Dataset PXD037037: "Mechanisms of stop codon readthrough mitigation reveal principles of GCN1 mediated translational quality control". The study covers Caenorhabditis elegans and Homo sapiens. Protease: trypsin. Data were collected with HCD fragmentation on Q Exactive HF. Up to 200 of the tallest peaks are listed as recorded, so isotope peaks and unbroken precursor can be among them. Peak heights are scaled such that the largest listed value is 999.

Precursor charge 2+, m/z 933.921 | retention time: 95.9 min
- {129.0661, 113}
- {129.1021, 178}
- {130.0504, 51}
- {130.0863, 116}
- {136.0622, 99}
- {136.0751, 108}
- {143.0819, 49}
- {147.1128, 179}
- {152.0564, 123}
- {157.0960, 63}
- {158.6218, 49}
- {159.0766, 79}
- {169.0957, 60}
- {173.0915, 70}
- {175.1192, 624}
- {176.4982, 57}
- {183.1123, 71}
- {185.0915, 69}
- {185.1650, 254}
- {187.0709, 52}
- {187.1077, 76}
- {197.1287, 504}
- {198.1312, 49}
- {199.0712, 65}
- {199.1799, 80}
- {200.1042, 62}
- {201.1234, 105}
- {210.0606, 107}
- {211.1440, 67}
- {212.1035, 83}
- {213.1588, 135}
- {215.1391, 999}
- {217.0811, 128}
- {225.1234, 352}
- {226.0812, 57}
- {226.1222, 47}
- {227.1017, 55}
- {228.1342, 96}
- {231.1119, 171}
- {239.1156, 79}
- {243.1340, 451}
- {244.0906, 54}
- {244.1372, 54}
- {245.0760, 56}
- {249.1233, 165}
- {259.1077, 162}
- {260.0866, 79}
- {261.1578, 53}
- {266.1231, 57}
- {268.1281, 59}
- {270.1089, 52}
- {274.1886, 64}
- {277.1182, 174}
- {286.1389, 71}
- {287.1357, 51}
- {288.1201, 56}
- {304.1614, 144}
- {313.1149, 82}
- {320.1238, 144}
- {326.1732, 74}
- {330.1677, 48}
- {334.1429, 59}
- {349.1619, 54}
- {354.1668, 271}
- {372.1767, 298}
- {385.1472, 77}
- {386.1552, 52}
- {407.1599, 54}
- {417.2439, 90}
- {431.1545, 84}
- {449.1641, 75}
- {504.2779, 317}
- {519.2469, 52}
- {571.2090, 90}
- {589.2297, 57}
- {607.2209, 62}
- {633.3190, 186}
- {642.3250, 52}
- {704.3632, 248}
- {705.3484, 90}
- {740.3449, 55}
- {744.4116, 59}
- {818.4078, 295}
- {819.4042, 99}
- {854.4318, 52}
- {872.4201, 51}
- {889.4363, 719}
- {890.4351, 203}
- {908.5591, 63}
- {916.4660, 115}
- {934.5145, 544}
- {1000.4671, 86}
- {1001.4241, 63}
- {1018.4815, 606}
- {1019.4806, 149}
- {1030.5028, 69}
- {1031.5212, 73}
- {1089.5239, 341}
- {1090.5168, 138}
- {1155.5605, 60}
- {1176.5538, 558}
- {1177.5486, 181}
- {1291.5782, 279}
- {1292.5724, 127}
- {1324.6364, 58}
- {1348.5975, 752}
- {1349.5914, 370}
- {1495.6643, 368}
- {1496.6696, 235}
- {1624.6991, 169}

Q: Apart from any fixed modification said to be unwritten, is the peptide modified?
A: No.

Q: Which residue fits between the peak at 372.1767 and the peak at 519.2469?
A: The gap comes to 147.0702. The residue that fits is phenylalanine (F), residue mass 147.0684.

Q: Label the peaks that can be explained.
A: {"215.1391": "a2", "1348.5975": "y13", "889.4363": "y8", "175.1192": "y1", "1018.4815": "y9", "1176.5538": "y11", "243.1340": "b2", "1349.5914": "y13 M+1", "1495.6643": "y14", "225.1234": "b2-H2O", "1089.5239": "y10", "504.2779": "y4", "372.1767": "b3", "818.4078": "y7", "1291.5782": "y12", "354.1668": "b3-H2O", "704.3632": "y6", "1496.6696": "y14 M+1", "890.4351": "y8 M+1", "633.3190": "y5", "1177.5486": "y11 M+1", "277.1182": "int EF", "1624.6991": "y15", "249.1233": "int EF-CO", "259.1077": "int EF-H2O", "1019.4806": "y9 M+1", "304.1614": "y2", "320.1238": "int FGD", "217.0811": "int ES", "1292.5724": "y12 M+1", "201.1234": "int SI", "819.4042": "y7 M+1", "417.2439": "y3", "1000.4671": "y9-H2O", "159.0766": "int SA", "260.0866": "int GDS", "449.1641": "int EFGD", "183.1123": "int SI-H2O", "199.0712": "int ES-H2O", "288.1201": "int SAE", "244.1372": "b2 M+1", "270.1089": "int SAE-H2O", "519.2469": "b4", "872.4201": "y8-NH3", "287.1357": "y2-NH3", "330.1677": "int ESI"}

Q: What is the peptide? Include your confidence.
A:
1) EIEFGDSAEANAESIER, 0.99

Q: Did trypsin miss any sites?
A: It has none.